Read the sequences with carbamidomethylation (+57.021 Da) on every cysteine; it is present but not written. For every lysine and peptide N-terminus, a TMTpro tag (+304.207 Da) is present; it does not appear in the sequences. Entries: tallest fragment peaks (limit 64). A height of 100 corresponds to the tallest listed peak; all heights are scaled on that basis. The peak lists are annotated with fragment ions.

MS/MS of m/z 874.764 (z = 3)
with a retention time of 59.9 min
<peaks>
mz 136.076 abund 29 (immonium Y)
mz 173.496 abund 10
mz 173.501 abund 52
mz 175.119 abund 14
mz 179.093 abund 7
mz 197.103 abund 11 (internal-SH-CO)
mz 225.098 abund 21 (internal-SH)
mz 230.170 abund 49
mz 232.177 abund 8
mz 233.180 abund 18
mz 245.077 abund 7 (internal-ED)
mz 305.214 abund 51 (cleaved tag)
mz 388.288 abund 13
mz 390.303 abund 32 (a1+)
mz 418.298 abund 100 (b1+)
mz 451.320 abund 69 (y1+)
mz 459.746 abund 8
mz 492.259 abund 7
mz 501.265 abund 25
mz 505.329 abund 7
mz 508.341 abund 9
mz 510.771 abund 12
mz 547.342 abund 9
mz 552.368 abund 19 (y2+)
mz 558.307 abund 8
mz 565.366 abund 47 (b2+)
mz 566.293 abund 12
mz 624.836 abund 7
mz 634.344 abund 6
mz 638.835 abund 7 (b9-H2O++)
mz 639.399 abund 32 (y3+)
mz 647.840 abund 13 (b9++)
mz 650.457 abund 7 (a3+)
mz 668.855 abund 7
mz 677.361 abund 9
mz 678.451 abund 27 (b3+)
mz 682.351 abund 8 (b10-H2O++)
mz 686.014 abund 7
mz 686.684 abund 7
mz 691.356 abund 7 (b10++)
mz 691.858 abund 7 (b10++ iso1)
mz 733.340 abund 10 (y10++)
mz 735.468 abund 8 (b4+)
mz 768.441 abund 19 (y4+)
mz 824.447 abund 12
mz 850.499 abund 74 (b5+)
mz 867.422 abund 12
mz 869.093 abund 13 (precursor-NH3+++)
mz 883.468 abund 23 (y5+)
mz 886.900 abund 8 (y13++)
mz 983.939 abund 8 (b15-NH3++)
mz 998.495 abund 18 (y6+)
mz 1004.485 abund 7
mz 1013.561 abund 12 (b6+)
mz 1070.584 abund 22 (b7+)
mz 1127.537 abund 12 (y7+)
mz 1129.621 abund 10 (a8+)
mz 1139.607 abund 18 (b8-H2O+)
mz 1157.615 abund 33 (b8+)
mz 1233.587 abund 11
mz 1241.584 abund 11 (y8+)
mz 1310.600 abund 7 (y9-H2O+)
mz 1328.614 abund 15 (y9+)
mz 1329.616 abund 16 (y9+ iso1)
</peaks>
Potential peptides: {"IFLGDYGSHSNEDDESTK": 0.99}
Mods: only the fixed ones; Chemical formula: C101[13C]14H174N24[15N]4O41; Calculated mass: 2621.2742 Da; Bonds covered: 17 of 17; Source protein: Cholesterol transporter ABCA5 (Abca5, Q8CF82); Residues: 1357-1374; Neutral mass: 2621.270 Da; Order not shown by the fragments: none

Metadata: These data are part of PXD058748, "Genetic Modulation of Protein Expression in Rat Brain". Sample organism: Rattus norvegicus. Sample conditions: material: whole brain. Digestion of the proteins employed trypsin. MS2 spectra: HCD, acquired on Orbitrap Fusion.